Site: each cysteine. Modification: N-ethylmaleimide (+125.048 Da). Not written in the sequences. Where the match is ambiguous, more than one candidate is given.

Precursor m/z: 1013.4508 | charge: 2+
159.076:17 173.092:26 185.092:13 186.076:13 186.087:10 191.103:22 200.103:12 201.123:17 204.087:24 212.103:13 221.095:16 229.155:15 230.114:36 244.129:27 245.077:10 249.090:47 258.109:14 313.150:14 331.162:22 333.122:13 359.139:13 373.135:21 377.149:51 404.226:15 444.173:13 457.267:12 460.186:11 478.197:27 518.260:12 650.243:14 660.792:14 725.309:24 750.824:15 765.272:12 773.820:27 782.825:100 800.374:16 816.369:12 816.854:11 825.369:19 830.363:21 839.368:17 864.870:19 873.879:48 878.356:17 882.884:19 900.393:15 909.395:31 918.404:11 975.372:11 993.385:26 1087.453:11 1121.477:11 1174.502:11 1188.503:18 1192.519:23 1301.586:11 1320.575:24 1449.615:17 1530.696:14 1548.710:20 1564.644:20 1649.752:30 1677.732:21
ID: M[+15.9949]TQTGDDLDKAQEDLSAAT
Estimated probability: 99%
Mods: oxidation on M1
Matched intensity: 81%
Bond coverage: 15 of 18
Protein match: Tropomyosin isoforms a/b/d/f (lev-11, Q22866)
Position in protein: 50-68
Taxon: Caenorhabditis elegans
Observed mass: 2024.887 Da
Order not shown by the fragments: M1-T2, G5-D6, A18-T19
Matched peaks:
159.076 17 int TG
173.092 26 y2-H2O+
185.092 13 b2-CH4SO+
186.076 13 unassigned
186.087 10 unassigned
191.103 22 y2+
200.103 12 int AQ
201.123 17 int LS
204.087 24 unassigned
212.103 13 int TQ-H2O
221.095 16 a2+
229.155 15 unassigned
230.114 36 int TQ
244.129 27 y3-H2O+
245.077 10 int ED
249.090 47 b2+
258.109 14 int QE
313.150 14 b3-CH4SO+
331.162 22 y4-H2O+
333.122 13 unassigned
359.139 13 b3-H2O+
373.135 21 int QED
377.149 51 b3+
404.226 15 unassigned
444.173 13 int AQED
457.267 12 unassigned
460.186 11 b4-H2O+
478.197 27 b4+
518.260 12 unassigned
650.243 14 b6+
660.792 14 b12++
725.309 24 b13++
750.824 15 unassigned
765.272 12 b7+
773.820 27 b14-H2O++
782.825 100 b14++
800.374 16 unassigned
816.369 12 y8-H2O+
816.854 11 unassigned
825.369 19 unassigned
830.363 21 b15-H2O++
839.368 17 b15++
864.870 19 unassigned
873.879 48 b16-H2O++
878.356 17 b8+
882.884 19 b16++
900.393 15 unassigned
909.395 31 b17-H2O++
918.404 11 b17++
975.372 11 b9-H2O+
993.385 26 b9+
1087.453 11 unassigned
1121.477 11 b10+
1174.502 11 b11-H2O+
1188.503 18 unassigned
1192.519 23 b11+
1301.586 11 unassigned
1320.575 24 b12+
1449.615 17 b13+
1530.696 14 y15-H2O+
1548.710 20 y15+
1564.644 20 b14+
1649.752 30 y16+
1677.732 21 b15+

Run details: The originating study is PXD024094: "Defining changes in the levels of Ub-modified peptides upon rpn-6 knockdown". Taxonomy: Caenorhabditis elegans. Study of how proteasome loss changes ubiquitinated peptides in young adult Caenorhabditis elegans. Day-5 adult worms were fed control vector RNAi or rpn-6 RNAi, and diGly-modified peptides were enriched and quantified label-free. Sample details: material: whole worms; genotype: wild type; time: day 5 of adulthood; extract: diGly (K-ε-GG) peptide enrichment; treatment: vector RNAi (control). Proteolysis was carried out with trypsin. Acquired on Q Exactive HF with HCD.